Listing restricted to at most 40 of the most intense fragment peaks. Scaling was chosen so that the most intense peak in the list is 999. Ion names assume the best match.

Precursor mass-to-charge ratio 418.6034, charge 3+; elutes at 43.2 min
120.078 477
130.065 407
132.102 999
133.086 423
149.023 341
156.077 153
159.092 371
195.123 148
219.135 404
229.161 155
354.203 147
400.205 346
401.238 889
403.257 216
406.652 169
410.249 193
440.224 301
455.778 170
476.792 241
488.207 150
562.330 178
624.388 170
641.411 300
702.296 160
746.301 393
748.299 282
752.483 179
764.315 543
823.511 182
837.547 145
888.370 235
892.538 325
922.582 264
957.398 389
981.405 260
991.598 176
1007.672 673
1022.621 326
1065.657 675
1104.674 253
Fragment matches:
132.102,y1
219.135,y2
403.257,b8-H2O++
410.249,b4
624.388,b6
752.483,b7
823.511,b8
922.582,b9
1104.674,b11-H2O
Candidates, best first: {"RPVGLTKAVLSL": "almost certain, 99%"}
Formula: C57H104N16O15; Calculated mass: 1252.7867 Da; Intensity explained: 22%; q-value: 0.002; Protein match: Period circadian protein homolog 1 (PER1, O15534); Location: 774-785; Species: Homo sapiens; Measured neutral mass: 1252.788 Da; Residues whose order the peaks leave open: R1-G4, L5-T6

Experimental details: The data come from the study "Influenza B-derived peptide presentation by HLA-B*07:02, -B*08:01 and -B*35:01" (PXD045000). The sample comes from Homo sapiens. The sample: strain: C1R.B*07:02; material: B-lymphoblastoid cells; genotype: transfected with HLA-B*07:02; treatment: uninfected; extract: HLA class I peptides immunopurified with W6/32 antibody; fraction: pool 6. Sample preparation did not include digestion with a protease. For these measurements the instrument was Q Exactive.